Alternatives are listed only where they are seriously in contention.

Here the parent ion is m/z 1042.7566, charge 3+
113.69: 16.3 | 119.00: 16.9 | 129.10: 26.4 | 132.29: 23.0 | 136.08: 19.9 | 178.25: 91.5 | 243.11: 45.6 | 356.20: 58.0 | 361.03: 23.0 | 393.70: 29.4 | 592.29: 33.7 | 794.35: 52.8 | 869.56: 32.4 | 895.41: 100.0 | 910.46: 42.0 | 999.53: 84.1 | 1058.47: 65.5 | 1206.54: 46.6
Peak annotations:
m/z 592.29: y5
m/z 794.35: y7
m/z 895.41: y8
m/z 1058.47: y9
m/z 243.11: b2
m/z 356.20: b3
m/z 129.10: y1-H2O
m/z 136.08: Imm-Y
What it could be:
- NQLC[Carbamidomethyl]GLC[Carbamidomethyl]GNNDDESTNEFYTSDNTETK, weak, 60%

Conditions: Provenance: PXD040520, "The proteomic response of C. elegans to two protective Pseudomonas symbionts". Taxon: Caenorhabditis elegans. The study asks how two protective Pseudomonas isolates from the natural C. elegans microbiota change the host proteome. Wild-type worms were raised on peptone-free medium plates with lawns of P. lurida MYb11, P. fluorescens MYb115 or the control E. coli OP50, and were harvested as young adults, with four biological replicates per diet. Sample details: material: whole body; genotype: wild type; treatment: Pseudomonas lurida MYb11; time: 12 h post L4 (young adult); medium: peptone-free medium plates. The protein sample was treated with trypsin for digestion. Instrument: Orbitrap Fusion Lumos, HCD.